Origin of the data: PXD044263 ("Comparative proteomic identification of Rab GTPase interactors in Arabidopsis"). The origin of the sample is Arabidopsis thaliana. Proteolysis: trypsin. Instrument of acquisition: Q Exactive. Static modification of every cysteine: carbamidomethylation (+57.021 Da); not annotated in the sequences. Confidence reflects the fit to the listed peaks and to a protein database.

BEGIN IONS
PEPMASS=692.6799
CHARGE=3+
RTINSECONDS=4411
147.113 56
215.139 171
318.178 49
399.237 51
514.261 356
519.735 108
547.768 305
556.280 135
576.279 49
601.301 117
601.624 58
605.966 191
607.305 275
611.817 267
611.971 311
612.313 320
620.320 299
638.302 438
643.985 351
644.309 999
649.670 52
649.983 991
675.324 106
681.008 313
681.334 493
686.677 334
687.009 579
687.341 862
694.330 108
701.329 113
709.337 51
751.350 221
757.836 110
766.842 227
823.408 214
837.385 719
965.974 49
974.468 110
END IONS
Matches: no peptide assigned
Measured neutral mass: 2075.018 Da